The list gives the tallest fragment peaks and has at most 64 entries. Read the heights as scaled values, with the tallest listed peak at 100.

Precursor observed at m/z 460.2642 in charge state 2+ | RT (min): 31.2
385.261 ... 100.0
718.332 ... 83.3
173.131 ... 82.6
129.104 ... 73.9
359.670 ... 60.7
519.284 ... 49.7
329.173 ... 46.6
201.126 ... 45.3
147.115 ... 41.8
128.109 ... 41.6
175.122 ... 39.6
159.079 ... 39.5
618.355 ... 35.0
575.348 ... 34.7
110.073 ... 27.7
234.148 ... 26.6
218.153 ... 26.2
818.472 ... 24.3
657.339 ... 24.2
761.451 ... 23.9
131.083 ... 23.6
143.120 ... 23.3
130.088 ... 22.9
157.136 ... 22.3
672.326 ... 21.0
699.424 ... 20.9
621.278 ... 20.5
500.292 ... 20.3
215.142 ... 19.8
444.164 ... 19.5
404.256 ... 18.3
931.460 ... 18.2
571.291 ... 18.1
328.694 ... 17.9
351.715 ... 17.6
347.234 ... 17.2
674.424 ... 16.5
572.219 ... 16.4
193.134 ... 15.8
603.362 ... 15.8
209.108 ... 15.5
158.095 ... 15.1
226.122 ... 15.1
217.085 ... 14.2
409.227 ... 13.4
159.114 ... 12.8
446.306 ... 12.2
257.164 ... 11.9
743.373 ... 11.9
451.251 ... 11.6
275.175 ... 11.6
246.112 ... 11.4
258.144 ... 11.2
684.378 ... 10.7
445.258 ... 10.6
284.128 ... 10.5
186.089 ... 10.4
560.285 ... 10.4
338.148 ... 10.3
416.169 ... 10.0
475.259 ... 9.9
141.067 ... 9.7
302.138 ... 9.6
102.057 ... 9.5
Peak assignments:
147.115 → y1
234.148 → y2
347.234 → y3
446.306 → y4
575.348 → y5
674.424 → y6
761.451 → y7
818.472 → y8
159.079 → b2
246.112 → b3
129.104 → y1-H2O
130.088 → y1-NH3
215.142 → y4-NH3++
141.067 → b2-H2O
131.083 → a2
102.057 → immonium E
Best hit: TGSVEVISK
P(correct): 0.99
Elemental formula: C39H70N10O15
Calculated mass: 918.5022 Da
Precursor error: +12.6 ppm
Matched intensity: 26%
Cleavages seen: 8 of 8
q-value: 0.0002
Taxon: Leuconostoc gelidum
Order not shown by the fragments: none

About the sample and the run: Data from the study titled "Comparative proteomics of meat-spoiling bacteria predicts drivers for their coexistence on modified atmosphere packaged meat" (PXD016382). Enzyme: trypsin. Instrument used: Q Exactive HF-X. Fragmentation used: HCD.